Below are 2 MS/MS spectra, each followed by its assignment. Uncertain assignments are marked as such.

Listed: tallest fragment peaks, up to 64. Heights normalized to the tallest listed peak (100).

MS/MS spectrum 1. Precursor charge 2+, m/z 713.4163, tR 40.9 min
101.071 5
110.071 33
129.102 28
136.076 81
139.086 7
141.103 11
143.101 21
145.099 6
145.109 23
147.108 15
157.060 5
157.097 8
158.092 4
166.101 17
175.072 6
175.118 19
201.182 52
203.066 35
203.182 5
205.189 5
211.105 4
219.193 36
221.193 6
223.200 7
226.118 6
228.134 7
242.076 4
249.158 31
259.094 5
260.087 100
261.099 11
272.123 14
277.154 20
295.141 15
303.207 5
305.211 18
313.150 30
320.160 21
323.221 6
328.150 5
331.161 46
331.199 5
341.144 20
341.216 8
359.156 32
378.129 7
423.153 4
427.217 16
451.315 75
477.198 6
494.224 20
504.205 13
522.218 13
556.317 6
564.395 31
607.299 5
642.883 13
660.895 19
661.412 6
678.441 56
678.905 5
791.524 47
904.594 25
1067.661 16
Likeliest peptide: SDGVYIINLK[iTRAQ8plex] (confidence 0.99)
Share of listed intensity explained: 65%
Protein: Small ribosomal subunit protein uS2 (LAMR1, R4L845)
Species: Ctenopharyngodon idella
Fragment matches:
260.087 → b3
136.076 → Imm-Y
451.315 → y1
678.441 → y3
791.524 → y4
331.161 → a4
203.066 → b2
359.156 → b4
564.395 → y2
249.158 → int YI-CO
129.102 → int GV-CO
904.594 → y5
320.160 → int GVY
494.224 → a5
277.154 → int YI
341.144 → b4-H2O
660.895 → y9-H2O 2+
305.211 → intact tag
1067.661 → y6
272.123 → int DGV
522.218 → b5
504.205 → b5-H2O
341.216 → int IIN
157.097 → int GV
228.134 → int IN
661.412 → y3-NH3
175.072 → a2
242.076 → b3-H2O

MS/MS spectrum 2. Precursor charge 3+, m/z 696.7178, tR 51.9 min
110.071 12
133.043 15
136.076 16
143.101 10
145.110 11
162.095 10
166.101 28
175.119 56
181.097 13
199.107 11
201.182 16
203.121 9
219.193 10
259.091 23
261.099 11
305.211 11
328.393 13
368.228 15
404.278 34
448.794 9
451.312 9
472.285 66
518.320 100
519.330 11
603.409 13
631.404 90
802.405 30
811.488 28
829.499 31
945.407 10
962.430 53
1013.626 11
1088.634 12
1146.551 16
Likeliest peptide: [iTRAQ8plex]-VNIPTIALC[Carbamidomethyl]NTDSPLR (confidence 0.65) or [iTRAQ8plex]-VNLPTIALC[Carbamidomethyl]NTDSPLR (confidence 0.30)
The sequence fits with Ile and with Leu.
Fragment matches, assuming the first:
518.320 → b2
631.404 → b3
472.285 → y4
175.119 → y1
962.430 → y8
404.278 → b1
829.499 → b5
802.405 → y7
811.488 → b5-H2O
1146.551 → y10
368.228 → y3-NH3
133.043 → Imm-C(cam)
181.097 → int PT-H2O
603.409 → a3
1013.626 → b7
199.107 → int PT
305.211 → intact tag
945.407 → y8-NH3

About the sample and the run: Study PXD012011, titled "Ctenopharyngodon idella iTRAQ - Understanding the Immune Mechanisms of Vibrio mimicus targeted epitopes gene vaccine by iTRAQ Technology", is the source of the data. Organism: Ctenopharyngodon idella. Digested with trypsin. Instrument of acquisition: Q Exactive.